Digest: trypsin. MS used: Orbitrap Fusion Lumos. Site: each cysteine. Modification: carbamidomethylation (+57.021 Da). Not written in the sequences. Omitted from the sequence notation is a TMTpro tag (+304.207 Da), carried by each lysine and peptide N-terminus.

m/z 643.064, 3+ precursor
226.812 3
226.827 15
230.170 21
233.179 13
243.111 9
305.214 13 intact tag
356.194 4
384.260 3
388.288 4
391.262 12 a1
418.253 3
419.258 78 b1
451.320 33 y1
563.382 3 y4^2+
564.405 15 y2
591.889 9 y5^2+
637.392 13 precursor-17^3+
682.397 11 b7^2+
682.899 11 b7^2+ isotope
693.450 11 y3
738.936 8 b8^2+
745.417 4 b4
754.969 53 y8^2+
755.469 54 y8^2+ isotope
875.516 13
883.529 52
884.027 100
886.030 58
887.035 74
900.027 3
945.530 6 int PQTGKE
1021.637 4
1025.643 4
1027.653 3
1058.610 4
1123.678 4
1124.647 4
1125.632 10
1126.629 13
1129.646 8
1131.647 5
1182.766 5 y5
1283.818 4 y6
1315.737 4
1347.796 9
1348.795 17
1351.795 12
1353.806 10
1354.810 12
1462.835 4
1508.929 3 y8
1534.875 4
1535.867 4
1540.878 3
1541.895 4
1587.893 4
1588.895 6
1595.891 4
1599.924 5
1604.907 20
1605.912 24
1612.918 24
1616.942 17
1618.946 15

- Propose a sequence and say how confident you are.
  NPQTGKEIK
Certainty: 99%

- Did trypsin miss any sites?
  1 skipped, after K6.

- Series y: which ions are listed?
  y1, y2, y3, y4, y5, y6 and y8.

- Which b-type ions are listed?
  b1, b4, b7 and b8.